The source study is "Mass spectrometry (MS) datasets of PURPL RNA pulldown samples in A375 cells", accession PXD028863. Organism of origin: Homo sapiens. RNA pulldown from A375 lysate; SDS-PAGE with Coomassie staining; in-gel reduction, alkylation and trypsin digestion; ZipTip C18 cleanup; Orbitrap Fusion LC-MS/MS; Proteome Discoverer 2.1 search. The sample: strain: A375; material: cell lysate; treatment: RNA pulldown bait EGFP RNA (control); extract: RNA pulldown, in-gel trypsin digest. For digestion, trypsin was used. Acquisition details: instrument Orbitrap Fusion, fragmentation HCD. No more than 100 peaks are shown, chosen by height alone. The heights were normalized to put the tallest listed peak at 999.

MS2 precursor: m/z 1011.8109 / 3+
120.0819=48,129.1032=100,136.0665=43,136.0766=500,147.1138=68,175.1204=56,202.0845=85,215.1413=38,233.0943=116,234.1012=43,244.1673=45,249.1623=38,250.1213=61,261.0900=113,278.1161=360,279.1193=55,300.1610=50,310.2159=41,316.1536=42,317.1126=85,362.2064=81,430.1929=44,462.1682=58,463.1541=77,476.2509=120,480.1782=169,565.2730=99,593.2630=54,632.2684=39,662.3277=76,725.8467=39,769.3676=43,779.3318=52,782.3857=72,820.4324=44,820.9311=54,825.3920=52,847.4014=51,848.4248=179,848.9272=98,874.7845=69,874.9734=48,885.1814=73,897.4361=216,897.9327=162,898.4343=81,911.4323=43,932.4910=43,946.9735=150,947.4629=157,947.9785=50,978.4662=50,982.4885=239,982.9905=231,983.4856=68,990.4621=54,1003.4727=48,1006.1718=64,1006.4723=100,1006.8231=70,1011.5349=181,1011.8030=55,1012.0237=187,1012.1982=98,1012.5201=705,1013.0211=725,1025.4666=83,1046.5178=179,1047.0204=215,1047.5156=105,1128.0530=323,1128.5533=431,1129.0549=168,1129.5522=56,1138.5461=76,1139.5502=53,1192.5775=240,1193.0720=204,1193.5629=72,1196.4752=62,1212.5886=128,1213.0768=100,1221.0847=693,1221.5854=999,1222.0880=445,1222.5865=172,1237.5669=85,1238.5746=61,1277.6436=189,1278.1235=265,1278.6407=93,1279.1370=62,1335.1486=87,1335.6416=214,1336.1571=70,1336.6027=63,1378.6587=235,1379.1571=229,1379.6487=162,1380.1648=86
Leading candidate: YNSDLGEYQAVTELGRPDAEYWNSQK
Confidence: very high
Next best: nothing close
Elemental formula: C133H193N35O47; Precursor error: +10.6 ppm; Bond coverage: 19 of 25; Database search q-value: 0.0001; Protein: HLA class II histocompatibility antigen, DR beta 4 chain (HLA-DRB4, P13762); Location: 69-94; Order not shown by the fragments: Y1-N2, T12-E13, G15-R16, D18-E20, S24-Q25
Ions assigned:
129.1032  y_1-H2O
136.0766  imm(Y)
147.1138  y_1
202.0845  internal-NS
250.1213  a_2
261.0900  b_2-NH3
278.1161  b_2
279.1193  b_2 iso1
300.1610  internal-LGE
316.1536  internal-SDL
317.1126  internal-NSD
362.2064  y_3
462.1682  b_4-H2O
463.1541  b_4-NH3
476.2509  y_4
480.1782  b_4
593.2630  b_5
632.2684  b_6-H2O
662.3277  y_5
725.8467  y_12^2
779.3318  b_7
782.3857  y_13^2
825.3920  y_6
897.4361  y_15^2
897.9327  y_15^2 iso1
898.4343  y_15^2 iso2
946.9735  y_16^2
947.4629  b_17^2
982.4885  y_17^2
982.9905  y_17^2 iso1
983.4856  y_17^2 iso2
1046.5178  y_18^2
1047.0204  y_18^2 iso1
1047.5156  y_18^2 iso2
1128.0530  y_19^2
1128.5533  y_19^2 iso1
1129.0549  y_19^2 iso2
1129.5522  y_19^2 iso3
1192.5775  y_20^2
1193.0720  y_20^2 iso1
1221.0847  y_21^2
1221.5854  y_21^2 iso1
1222.0880  y_21^2 iso2
1222.5865  y_21^2 iso3
1237.5669  y_10
1238.5746  y_10 iso1
1335.1486  y_23^2
1335.6416  y_23^2 iso1
1336.6027  b_23^2
1378.6587  y_24^2
1379.1571  y_24^2 iso1
1379.6487  y_24^2 iso2